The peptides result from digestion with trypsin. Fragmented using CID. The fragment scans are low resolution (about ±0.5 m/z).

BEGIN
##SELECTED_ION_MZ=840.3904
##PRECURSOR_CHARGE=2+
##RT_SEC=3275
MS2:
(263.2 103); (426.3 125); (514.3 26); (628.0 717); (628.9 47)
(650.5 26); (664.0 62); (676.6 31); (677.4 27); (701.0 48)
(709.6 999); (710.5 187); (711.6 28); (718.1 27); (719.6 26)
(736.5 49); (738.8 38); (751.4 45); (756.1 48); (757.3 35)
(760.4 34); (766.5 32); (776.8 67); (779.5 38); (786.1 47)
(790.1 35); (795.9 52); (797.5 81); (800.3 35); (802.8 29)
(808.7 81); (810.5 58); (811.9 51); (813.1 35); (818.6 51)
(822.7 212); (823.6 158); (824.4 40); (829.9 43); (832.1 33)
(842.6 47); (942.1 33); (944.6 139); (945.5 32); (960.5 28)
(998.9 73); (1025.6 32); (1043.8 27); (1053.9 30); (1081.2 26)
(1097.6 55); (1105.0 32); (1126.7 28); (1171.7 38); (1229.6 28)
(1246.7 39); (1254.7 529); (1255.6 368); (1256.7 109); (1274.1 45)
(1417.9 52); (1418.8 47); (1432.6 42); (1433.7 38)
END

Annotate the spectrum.
- y6, 650.5
- y7, 797.5
- y8, 944.6
- y11, 1254.7
- y11^2+, 628.0
- y12, 1417.9
- y12^2+, 709.6
- b2, 263.2
- b3, 426.3
- b6, 736.5
- b10, 1246.7
- b12, 1432.6
- y7-H2O, 779.5
- y9-H2O, 1025.6
- b6-NH3, 719.6
- b10-NH3, 1229.6
- y8 M+1, 945.5
- y11 M+1, 1255.6
- y12 M+1, 1418.8
- b12 M+1, 1433.7

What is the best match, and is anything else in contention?
YVYPNVFM[+15.9949]SEADTK [fairly confident]